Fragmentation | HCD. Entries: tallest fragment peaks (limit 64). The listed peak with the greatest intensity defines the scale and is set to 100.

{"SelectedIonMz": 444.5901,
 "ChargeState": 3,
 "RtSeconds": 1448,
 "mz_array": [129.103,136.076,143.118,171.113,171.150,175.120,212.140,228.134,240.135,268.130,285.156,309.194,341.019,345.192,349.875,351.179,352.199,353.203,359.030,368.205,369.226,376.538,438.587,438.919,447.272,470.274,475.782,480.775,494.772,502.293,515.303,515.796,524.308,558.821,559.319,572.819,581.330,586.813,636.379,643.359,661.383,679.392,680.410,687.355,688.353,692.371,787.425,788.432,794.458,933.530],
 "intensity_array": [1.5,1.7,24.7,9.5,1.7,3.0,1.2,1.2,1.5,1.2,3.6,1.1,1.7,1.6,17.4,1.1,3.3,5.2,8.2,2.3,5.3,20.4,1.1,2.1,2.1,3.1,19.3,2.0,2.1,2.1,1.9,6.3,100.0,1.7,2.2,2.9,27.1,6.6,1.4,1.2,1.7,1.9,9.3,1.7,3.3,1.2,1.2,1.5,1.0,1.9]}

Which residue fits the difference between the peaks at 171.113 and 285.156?
gap=114.043; residue=asparagine (N); residue mass=114.043

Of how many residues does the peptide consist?
Length: 13 residues.

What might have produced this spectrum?
- GLNPGGRPITPPR [99%]

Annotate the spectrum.
y10^2 (524.308) | y11^2 (581.330) | a2 (143.118) | y9^2 (475.782) | y10^3 (349.875) | b2 (171.113) | y6 (680.410) | y10-NH3^2 (515.796) | y3 (369.226) | b3 (285.156) | y3-NH3 (352.199) | y4 (470.274) | y1 (175.120) | y11-NH3^2 (572.819) | internal PGGR (368.205) | precursor-NH3^3 (438.919) | y8^2 (447.272) | y9-NH3 (933.530) | y10-H2O^2 (515.303) | internal LN (228.134) | b3-NH3 (268.130) | precursor-H2O^3 (438.587)